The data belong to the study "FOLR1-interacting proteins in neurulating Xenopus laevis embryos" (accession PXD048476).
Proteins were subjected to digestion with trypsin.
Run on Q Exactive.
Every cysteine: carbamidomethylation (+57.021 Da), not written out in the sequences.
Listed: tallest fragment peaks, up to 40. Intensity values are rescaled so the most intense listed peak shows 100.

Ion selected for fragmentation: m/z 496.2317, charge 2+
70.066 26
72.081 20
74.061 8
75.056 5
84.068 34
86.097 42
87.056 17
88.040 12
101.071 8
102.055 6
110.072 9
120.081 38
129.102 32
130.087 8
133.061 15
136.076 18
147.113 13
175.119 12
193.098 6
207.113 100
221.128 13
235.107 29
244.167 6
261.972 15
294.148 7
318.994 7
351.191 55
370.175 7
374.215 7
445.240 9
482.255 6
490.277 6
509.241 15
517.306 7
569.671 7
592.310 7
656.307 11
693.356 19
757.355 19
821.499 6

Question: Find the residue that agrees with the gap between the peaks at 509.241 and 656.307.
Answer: The distance between the peaks is 147.066, which fits the residue mass of phenylalanine (F), 147.068.

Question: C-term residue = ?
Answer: Lysine (K)

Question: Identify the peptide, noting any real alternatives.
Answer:
- SFTFSQM(ox)K 99%

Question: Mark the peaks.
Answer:
a2	207.113
imm(F)	120.081
y1-H2O	129.102
b2	235.107
y6	757.355
y6-CH4SO	693.356
y4	509.241
y1	147.113
y5	656.307
y4-CH4SO	445.240
imm(T)	74.061
imm(Q)	101.071
y1-NH3	130.087
y6-H2O^2	370.175
y5-CH4SO	592.310
y2	294.148